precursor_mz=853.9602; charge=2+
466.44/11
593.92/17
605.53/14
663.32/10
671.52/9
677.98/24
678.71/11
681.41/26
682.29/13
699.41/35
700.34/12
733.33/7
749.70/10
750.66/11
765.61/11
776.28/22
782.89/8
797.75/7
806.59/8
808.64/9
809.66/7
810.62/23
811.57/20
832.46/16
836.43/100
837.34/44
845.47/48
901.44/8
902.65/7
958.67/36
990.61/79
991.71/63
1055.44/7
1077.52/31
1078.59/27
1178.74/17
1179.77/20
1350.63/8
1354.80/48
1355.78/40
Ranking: {"AATITATSPGALWGLDR[Label:13C(6)]": "99%"}
Modifications: a heavy SILAC label on R17; Formula: C69[13C]6H121N21O24; Calculated monoisotopic mass: 1705.9095 Da; Precursor mass error: -2.1 ppm; Matched intensity: 46%; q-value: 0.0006; From protein: cAMP-dependent protein kinase type II-beta regulatory subunit (Prkar2b, P31324); Measured neutral mass: 1705.906 Da
Labelled peaks:
y4	466.44
b8-18	699.41
b8-18 iso1	700.34
y6	765.61
y15(2+)	782.89
y7	836.43
y7 iso1	837.34
y9	990.61
y9 iso1	991.71
b12	1055.44
y10	1077.52
y11	1178.74
y13	1350.63

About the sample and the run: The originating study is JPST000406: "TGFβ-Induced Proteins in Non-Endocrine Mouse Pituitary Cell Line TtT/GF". Organism(s): Mus musculus. Sample conditions: strain: TtT/GF; material: cultured cells; silac mix: vehicle (light) and SB431542 TGFβ receptor I inhibitor (heavy); fraction: fraction 8. The digesting enzyme was trypsin. The data come from LTQ Orbitrap. MS2 resolution: low (0.5 m/z tolerance).